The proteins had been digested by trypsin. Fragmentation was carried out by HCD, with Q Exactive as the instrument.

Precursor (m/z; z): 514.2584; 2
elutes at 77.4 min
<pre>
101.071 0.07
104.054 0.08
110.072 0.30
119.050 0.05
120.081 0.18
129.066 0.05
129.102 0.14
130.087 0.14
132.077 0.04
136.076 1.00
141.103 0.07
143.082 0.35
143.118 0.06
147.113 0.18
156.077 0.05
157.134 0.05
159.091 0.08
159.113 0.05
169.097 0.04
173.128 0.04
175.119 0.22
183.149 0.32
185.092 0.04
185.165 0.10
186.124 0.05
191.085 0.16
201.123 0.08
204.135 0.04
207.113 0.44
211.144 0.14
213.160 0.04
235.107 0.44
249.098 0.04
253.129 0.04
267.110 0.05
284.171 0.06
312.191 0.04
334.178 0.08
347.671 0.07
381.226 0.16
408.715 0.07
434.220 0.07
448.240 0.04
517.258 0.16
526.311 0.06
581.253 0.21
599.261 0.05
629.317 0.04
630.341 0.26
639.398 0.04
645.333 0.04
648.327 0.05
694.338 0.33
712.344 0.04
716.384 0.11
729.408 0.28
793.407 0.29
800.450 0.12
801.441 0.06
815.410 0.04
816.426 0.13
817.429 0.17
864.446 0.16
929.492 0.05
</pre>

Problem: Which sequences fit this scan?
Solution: {"YAVLM[Oxidation]QMR": "95%"}

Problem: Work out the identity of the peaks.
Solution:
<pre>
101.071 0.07 imm Q
104.054 0.08 imm M
110.072 0.30 unknown
119.050 0.05 unknown
120.081 0.18 unknown
129.066 0.05 unknown
129.102 0.14 unknown
130.087 0.14 unknown
132.077 0.04 unknown
136.076 1.00 imm Y
141.103 0.07 unknown
143.082 0.35 unknown
143.118 0.06 unknown
147.113 0.18 unknown
156.077 0.05 unknown
157.134 0.05 unknown
159.091 0.08 unknown
159.113 0.05 unknown
169.097 0.04 unknown
173.128 0.04 unknown
175.119 0.22 y1
183.149 0.32 unknown
185.092 0.04 unknown
185.165 0.10 unknown
186.124 0.05 unknown
191.085 0.16 unknown
201.123 0.08 unknown
204.135 0.04 unknown
207.113 0.44 a2
211.144 0.14 unknown
213.160 0.04 unknown
235.107 0.44 b2
249.098 0.04 unknown
253.129 0.04 unknown
267.110 0.05 unknown
284.171 0.06 unknown
312.191 0.04 unknown
334.178 0.08 b3
347.671 0.07 y5++
381.226 0.16 unknown
408.715 0.07 unknown
434.220 0.07 y3
448.240 0.04 unknown
517.258 0.16 y4-CH4SO
526.311 0.06 unknown
581.253 0.21 y4
599.261 0.05 unknown
629.317 0.04 unknown
630.341 0.26 y5-CH4SO
639.398 0.04 unknown
645.333 0.04 unknown
648.327 0.05 unknown
694.338 0.33 y5
712.344 0.04 unknown
716.384 0.11 unknown
729.408 0.28 y6-CH4SO
793.407 0.29 y6
800.450 0.12 y7-CH4SO
801.441 0.06 unknown
815.410 0.04 unknown
816.426 0.13 unknown
817.429 0.17 unknown
864.446 0.16 y7
929.492 0.05 unknown
</pre>

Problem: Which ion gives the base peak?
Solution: m/z 136.076 represents imm Y, namely the immonium ion of tyrosine.

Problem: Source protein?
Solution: Tudor-interacting repair regulator protein (NUDT16L1, Q9IAY5, Gallus gallus), residues 70 to 77 (other genes whose proteins hold it: 5).